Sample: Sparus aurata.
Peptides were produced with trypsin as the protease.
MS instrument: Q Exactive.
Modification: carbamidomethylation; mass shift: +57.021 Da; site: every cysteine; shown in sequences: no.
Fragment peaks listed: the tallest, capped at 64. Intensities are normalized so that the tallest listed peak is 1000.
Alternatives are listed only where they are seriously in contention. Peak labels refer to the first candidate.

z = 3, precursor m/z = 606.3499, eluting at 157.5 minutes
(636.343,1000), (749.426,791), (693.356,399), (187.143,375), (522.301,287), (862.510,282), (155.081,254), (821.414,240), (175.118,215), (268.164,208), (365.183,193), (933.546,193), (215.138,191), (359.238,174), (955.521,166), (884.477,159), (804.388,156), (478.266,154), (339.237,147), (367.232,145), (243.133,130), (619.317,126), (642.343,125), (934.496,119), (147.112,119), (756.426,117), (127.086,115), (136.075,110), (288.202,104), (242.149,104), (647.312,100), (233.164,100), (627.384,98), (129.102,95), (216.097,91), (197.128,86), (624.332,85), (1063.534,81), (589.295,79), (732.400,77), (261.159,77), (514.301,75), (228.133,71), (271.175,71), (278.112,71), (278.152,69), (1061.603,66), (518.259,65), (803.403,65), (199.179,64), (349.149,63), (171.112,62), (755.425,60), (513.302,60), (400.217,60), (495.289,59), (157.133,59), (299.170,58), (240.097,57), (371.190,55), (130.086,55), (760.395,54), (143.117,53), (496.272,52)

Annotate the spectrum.
127.086,a2
136.075,imm. Y
155.081,b2
175.118,y1
228.133,internal-IN
233.164,internal-FL-CO
243.133,internal-LE
261.159,internal-FL
268.164,b3
271.175,y2-NH3
278.112,internal-NY
288.202,y2
339.237,a4
349.149,internal-NYA
359.238,y3
367.232,b4
371.190,internal-LEQ
514.301,b5
518.259,internal-FLEQ
522.301,y4
619.317,y5-NH3
627.384,b6
636.343,y5
732.400,y6-NH3
749.426,y6
756.426,b7
862.510,y7
884.477,b8
933.546,y8
955.521,b9
1061.603,y9

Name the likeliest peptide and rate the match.
GPLVFLEQALINYALR
Assignment confidence: 99%
Further peaks fit a co-eluting peptide: TLQGLEIELQSQLSMK (3+), giving y1 147.112, b2 215.138, y2 278.152, y3 365.183, b4 400.217, y4 478.266, b5 513.302, b6 642.343, y6 693.356, b7 755.425, y7 821.414, y8 934.496, y9 1063.534